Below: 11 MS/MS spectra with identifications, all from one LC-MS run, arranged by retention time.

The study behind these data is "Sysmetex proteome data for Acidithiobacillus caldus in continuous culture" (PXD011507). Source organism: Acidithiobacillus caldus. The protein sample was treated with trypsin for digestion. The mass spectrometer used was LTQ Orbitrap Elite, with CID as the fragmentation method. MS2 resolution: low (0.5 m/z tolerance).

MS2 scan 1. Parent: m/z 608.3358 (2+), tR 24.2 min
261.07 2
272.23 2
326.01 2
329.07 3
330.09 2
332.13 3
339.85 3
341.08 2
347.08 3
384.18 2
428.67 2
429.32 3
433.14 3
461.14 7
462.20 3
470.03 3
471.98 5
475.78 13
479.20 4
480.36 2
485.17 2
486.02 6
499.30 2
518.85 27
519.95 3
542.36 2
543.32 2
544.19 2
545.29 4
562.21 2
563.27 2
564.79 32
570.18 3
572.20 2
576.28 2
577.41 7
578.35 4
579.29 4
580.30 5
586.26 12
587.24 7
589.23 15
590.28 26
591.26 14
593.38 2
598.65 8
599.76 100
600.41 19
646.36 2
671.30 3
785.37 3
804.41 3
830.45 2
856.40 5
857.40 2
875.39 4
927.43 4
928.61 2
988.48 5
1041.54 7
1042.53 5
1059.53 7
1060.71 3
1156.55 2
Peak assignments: b(5) at 499.30, y(6) at 545.29, p-H2O++ at 599.76, y(7) at 646.36, b(7) at 671.30, b(9) at 785.37, y(9) at 804.41, b(10) at 856.40, y(10) at 875.39, b(11) at 927.43, b(11) iso1 at 928.61, y(11) at 988.48, y(12) at 1059.53, y(12) iso1 at 1060.71
Match: RALASATGGAANR
Chance of being right: 99%
Lower-ranked matches: nothing close
PTMs: none
Mass error: +7.5 ppm

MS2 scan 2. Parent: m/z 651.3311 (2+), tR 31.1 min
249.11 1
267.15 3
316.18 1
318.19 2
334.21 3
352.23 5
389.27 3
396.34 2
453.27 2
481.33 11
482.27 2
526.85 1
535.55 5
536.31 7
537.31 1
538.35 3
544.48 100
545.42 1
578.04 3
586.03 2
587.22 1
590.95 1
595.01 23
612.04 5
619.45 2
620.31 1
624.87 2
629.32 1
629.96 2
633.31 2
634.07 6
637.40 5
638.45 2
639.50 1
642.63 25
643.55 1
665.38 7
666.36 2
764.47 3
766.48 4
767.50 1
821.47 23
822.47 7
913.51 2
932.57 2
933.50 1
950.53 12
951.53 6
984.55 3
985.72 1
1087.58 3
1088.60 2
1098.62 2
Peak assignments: b(3)-H2O at 334.21, b(3) at 352.23, y(4) at 389.27, a(4) at 453.27, b(4) at 481.33, b(4) iso1 at 482.27, y(5) at 536.31, y(5) iso1 at 537.31, b(5) at 538.35, y(10)++ at 544.48, y(11)++ at 595.01, b(6) at 637.40, b(6) iso1 at 638.45, p-H2O++ at 642.63, y(6) at 665.38, y(6) iso1 at 666.36, y(7) at 764.47, b(7) at 766.48, b(7) iso1 at 767.50, y(8) at 821.47, y(8) iso1 at 822.47, b(8) at 913.51, y(9) at 950.53, y(9) iso1 at 951.53, b(9) at 984.55, b(9) iso1 at 985.72, y(10) at 1087.58, y(10) iso1 at 1088.60, b(10) at 1098.62
Match: ITHEGVEFANGK
Chance of being right: 99%
Lower-ranked matches: nothing close
PTMs: none
Mass error: +5.0 ppm

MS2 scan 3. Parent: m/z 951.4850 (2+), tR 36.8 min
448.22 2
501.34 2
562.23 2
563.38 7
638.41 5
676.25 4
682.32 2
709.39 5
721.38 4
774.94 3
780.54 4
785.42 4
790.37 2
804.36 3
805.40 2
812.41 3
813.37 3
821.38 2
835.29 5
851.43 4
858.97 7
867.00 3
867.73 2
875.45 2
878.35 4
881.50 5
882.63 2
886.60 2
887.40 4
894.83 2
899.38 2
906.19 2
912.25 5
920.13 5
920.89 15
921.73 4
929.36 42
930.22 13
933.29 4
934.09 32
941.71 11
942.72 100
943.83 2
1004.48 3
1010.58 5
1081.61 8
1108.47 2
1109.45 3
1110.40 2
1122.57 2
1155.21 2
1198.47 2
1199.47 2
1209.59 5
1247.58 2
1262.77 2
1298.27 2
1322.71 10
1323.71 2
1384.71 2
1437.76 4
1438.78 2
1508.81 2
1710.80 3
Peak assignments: b(5)-NH3 at 448.22, y(4) at 501.34, b(6)-H2O at 562.23, b(6)-NH3 at 563.38, y(5) at 638.41, b(7)-NH3 at 676.25, y(6) at 709.39, y(7) at 780.54, b(8)-NH3 at 804.36, b(8)-NH3 iso1 at 805.40, b(8) at 821.38, y(16)++ at 858.97, b(9)-NH3 at 875.45, y(8) at 881.50, y(8) iso1 at 882.63, y(17)++ at 887.40, p-H2O++ at 942.72, b(10)-NH3 at 1004.48, y(9) at 1010.58, y(10) at 1081.61, b(11) at 1122.57, y(11) at 1209.59, b(13)-NH3 at 1247.58, y(12) at 1322.71, y(12) iso1 at 1323.71, y(13) at 1437.76, y(13) iso1 at 1438.78, b(17)-NH3 at 1710.80
Match: QGHAADLQAETAAHNIVR
Chance of being right: 99%
Lower-ranked matches: nothing close
PTMs: none
Mass error: +2.7 ppm

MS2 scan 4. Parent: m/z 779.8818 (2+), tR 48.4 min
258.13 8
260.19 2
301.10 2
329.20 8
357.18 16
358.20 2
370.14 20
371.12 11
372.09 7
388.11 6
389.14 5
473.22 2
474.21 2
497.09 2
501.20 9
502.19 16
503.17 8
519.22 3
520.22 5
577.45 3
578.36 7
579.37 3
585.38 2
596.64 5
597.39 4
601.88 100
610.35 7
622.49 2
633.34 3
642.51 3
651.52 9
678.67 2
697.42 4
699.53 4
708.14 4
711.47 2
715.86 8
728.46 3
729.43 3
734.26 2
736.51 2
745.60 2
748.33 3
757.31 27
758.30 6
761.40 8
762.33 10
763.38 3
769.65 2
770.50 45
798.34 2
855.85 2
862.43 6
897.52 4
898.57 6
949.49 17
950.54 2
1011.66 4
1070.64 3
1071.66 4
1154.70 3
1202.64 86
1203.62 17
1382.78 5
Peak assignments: b(3) at 258.13, a(4) at 329.20, b(4) at 357.18, b(4) iso1 at 358.20, y(4) at 585.38, y(10)++ at 601.88, b(7) at 610.35, y(11)++ at 651.52, b(8) at 697.42, p-H2O++ at 770.50, y(6) at 862.43, y(7) at 949.49, y(7) iso1 at 950.54, y(10) at 1202.64, y(10) iso1 at 1203.62
Match: GEAVPGVSYNFQYK
Chance of being right: 90%
Lower-ranked matches: nothing close
PTMs: none
Mass error: +1.7 ppm

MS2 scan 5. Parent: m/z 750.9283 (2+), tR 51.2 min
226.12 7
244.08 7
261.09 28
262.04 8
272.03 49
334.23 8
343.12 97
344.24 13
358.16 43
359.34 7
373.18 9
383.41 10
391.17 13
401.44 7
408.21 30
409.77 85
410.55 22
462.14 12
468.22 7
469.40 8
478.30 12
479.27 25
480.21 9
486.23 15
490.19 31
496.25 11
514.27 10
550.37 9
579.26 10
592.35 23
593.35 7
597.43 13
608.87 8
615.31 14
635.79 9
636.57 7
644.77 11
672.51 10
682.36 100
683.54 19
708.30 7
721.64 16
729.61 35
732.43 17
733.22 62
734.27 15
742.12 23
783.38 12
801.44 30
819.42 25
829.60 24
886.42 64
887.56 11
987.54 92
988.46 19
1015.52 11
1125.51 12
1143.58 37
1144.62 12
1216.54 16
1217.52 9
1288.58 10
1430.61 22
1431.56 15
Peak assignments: y(2)-NH3 at 244.08, y(2) at 261.09, a(3) at 272.03, y(3) at 358.16, y(3) iso1 at 359.34, a(4) at 373.18, y(4)-H2O at 468.22, y(4) at 486.23, b(5)-H2O at 496.25, b(5) at 514.27, b(6)-H2O at 597.43, b(6) at 615.31, y(12)++ at 644.77, y(6) at 682.36, y(6) iso1 at 683.54, p-H2O++ at 742.12, b(8)-H2O at 801.44, b(8) at 819.42, y(8) at 886.42, y(8) iso1 at 887.56, y(9) at 987.54, y(9) iso1 at 988.46, b(10) at 1015.52, b(11)-H2O at 1125.51, b(11) at 1143.58, b(11) iso1 at 1144.62, y(12) at 1288.58
Match: LVSTITGFPVQPNK
Chance of being right: 99%
Lower-ranked matches: nothing close
PTMs: none
Mass error: +4.8 ppm

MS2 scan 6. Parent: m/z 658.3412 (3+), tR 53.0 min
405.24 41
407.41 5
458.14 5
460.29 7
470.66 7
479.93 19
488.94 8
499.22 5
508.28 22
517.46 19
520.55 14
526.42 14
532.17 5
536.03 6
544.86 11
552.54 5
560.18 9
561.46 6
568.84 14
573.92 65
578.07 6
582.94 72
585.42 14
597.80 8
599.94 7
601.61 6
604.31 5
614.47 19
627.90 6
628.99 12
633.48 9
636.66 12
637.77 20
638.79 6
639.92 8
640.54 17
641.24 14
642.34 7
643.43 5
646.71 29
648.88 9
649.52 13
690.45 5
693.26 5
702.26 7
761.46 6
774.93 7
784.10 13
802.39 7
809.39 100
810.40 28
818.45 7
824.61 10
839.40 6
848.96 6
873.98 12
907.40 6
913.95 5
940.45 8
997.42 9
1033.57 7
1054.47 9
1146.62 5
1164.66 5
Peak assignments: y(7)++ at 405.24, b(10)++ at 460.29, b(11)-H2O++ at 479.93, b(11)++ at 488.94, b(12)-H2O++ at 508.28, b(12)++ at 517.46, b(13)-H2O++ at 573.92, b(13)++ at 582.94, b(6) at 633.48, y(5) at 641.24, b(7) at 690.45, b(8) at 761.46, y(16)++ or b(17)++ at 784.10, y(7) at 809.39, y(7) iso1 at 810.40, b(9) at 818.45, y(17)-H2O++ at 824.61, y(18)-H2O++ at 873.98, b(19)++ at 913.95, y(8) at 940.45, y(9) at 997.42, b(12) at 1033.57, y(10) at 1054.47, b(13)-H2O at 1146.62, b(13) at 1164.66
Match: AHVVILGAGTGGMPAAYEMK
Chance of being right: 99%
Lower-ranked matches: nothing close
PTMs: none
Mass error: +5.4 ppm

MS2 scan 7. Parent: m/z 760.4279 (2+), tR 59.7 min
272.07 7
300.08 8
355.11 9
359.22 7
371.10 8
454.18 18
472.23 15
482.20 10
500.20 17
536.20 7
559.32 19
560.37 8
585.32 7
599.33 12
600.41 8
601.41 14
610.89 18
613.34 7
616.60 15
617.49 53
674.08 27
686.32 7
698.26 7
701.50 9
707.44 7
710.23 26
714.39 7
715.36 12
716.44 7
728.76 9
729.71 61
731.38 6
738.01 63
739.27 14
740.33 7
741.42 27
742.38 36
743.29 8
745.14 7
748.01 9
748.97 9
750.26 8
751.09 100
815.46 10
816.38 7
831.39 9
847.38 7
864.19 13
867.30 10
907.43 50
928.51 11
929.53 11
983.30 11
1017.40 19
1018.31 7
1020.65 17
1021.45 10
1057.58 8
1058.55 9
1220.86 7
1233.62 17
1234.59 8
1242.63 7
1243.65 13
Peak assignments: b(2) at 300.08, y(3)-H2O at 371.10, y(8)++ at 454.18, a(4) at 472.23, b(4)-H2O at 482.20, b(4) at 500.20, y(11)++ at 610.89, b(5) at 613.34, b(6) at 710.23, y(6) at 739.27, y(6) iso1 at 740.33, p-H2O++ at 751.09, y(8) at 907.43, b(9) at 1017.40, b(9) iso1 at 1018.31, y(9) at 1020.65
Match: WILSLPAHVNVDR
Chance of being right: 98%
Lower-ranked matches: nothing close
PTMs: none
Mass error: +6.9 ppm

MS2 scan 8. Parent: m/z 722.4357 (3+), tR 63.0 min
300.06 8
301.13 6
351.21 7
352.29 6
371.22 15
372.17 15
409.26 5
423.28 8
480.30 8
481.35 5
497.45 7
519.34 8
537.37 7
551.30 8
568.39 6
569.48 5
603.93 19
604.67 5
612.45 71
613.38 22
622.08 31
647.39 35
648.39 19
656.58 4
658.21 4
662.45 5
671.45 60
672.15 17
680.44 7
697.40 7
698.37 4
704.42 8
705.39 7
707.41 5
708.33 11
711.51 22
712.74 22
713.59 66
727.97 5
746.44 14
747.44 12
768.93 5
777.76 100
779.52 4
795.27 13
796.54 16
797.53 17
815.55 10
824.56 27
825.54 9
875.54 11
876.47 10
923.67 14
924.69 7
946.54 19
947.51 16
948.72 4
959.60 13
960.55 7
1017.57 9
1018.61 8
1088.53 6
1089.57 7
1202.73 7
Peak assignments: y(5)-H2O at 497.45, b(5)-H2O at 519.34, b(5) at 537.37, y(12)++ at 603.93, y(6) at 612.45, y(6) iso1 at 613.38, b(12)++ at 622.08, b(13)-H2O++ at 662.45, b(13)++ at 671.45, y(7) at 711.51, b(14)++ at 727.97, b(15)++ at 777.76, y(8) at 824.56, y(8) iso1 at 825.54, y(9) at 923.67, y(9) iso1 at 924.69, b(19)++ at 946.54, b(9) at 959.60, b(9) iso1 at 960.55
Match: KTGHLPPLDPSVVIVPAGIVR
Chance of being right: 90%
Lower-ranked matches: nothing close
PTMs: none
Mass error: +5.6 ppm

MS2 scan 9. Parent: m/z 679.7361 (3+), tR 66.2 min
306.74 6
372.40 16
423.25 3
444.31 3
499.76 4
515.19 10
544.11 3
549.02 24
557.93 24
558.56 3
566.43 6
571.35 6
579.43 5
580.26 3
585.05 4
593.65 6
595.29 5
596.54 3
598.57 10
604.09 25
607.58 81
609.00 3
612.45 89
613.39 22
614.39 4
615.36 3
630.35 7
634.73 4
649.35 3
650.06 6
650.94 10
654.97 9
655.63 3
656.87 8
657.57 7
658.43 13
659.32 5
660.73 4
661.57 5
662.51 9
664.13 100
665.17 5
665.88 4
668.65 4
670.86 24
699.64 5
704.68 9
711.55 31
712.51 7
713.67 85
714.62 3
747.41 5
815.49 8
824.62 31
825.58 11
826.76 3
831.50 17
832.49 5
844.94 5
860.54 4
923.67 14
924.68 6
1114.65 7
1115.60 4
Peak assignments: y(6)++ at 306.74, y(4) at 444.31, b(11)-H2O++ at 549.02, b(11)++ at 557.93, b(12)-H2O++ at 598.57, y(12)++ at 604.09, b(12)++ at 607.58, y(6) at 612.45, y(6) iso1 at 613.39, b(13)-H2O++ at 654.97, y(13)++ at 661.57, b(13)++ at 664.13, b(14)-H2O++ at 704.68, y(7) at 711.55, y(7) iso1 at 712.51, b(14)++ at 713.67, y(8) at 824.62, y(8) iso1 at 825.58, b(8) at 831.50, b(8) iso1 at 832.49, y(9) at 923.67, y(9) iso1 at 924.68, b(11) at 1114.65, b(11) iso1 at 1115.60
Match: TGHLPPLDPSVVIVPAGIVR
Chance of being right: 90%
Lower-ranked matches: nothing close
PTMs: none
Mass error: +4.0 ppm

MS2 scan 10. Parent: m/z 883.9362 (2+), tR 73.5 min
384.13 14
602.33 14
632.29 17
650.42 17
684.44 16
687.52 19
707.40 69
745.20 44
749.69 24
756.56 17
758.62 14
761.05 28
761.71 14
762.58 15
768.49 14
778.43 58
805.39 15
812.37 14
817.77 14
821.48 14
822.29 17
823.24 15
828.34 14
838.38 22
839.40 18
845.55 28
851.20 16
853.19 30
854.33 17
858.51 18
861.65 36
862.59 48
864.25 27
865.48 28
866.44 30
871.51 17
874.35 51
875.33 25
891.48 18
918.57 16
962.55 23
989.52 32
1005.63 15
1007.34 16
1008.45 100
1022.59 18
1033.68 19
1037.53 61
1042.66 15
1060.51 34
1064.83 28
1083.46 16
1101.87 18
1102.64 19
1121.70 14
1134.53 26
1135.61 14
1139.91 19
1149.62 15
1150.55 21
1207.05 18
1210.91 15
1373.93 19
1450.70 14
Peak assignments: y(6) at 650.42, y(7) at 707.40, y(8) at 778.43, b(8) at 805.39, b(9)-H2O at 858.51, y(9) at 891.48, y(10) at 962.55, b(10) at 989.52, y(11) at 1033.68, b(11) at 1060.51, y(12) at 1134.53, y(12) iso1 at 1135.61, b(15) at 1450.70
Match: AMADLMTAALAGDFAAAR
Chance of being right: 90%
Lower-ranked matches: nothing close
PTMs: none
Mass error: +4.9 ppm

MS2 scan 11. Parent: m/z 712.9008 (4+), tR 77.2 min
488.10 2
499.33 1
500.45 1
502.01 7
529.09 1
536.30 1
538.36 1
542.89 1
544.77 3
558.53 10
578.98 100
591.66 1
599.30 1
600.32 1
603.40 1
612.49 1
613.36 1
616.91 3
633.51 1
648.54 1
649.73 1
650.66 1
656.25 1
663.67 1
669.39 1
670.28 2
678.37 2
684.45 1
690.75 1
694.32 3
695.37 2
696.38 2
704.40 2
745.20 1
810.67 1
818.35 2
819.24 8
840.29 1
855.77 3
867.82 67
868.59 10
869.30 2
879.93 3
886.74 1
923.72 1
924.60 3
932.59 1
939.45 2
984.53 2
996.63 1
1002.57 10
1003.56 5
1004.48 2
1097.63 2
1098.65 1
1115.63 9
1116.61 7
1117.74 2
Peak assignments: b(11)++ at 558.53, y(16)+++ at 578.98, y(23)+++ at 818.35, y(15)++ at 819.24, y(16)++ at 867.82, b(10) at 1002.57, b(10) iso1 at 1003.56, b(11) at 1115.63, b(11) iso1 at 1116.61
Match: LVLATGGENFIPPIPGTDLHGVFSIRK
Chance of being right: 90%
Lower-ranked matches: nothing close
PTMs: none
Mass error: +3.3 ppm